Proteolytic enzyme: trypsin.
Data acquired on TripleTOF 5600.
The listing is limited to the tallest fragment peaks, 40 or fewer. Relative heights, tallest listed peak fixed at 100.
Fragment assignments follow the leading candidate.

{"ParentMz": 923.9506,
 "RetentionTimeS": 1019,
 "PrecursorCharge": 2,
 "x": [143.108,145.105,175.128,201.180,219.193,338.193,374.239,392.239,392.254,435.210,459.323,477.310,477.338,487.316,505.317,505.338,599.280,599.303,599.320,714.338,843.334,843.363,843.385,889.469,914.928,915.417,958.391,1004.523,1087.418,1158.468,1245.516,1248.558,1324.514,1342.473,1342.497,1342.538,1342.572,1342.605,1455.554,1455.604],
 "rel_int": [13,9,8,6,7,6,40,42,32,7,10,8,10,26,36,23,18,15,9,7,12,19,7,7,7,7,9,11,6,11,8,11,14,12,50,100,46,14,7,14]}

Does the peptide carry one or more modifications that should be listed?
Yes. Mods: an iTRAQ 8-plex tag on the N-terminus.

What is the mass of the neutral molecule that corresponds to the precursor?
The expression (m/z − 1.00728) × 2 evaluates to 1845.887 Da.

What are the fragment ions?
599.30 [y4], 843.36 [y6 +ED], 958.39 [y7 +D], 1087.42 [y8 +E], 1158.47 [y9 +A], 1245.52 [y10 +S], 1342.54 [y11 +P], 392.24 [b1 +[iTRAQ8plex]-S], 505.34 [b2 +I], 1004.52 [b7], 487.32 [b2-18], 477.34 [a2], 914.93 [precursor-18^2], 915.42 [precursor-17^2]

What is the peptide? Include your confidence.
1. [iTRAQ8plex]-SIPSAEDEDFNYR [99%]

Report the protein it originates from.
Photosynthesis system II assembly factor Ycf48/Hcf136-like domain-containing protein (Ahy_B03g067815, A0A445A7Z3), residues 147 to 159; number of other genes with the same peptide: 1.

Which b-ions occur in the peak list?
b1, b2 and b7.

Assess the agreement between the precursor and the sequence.
From the calculated m/z, 923.9417, an error of +9.7 ppm follows.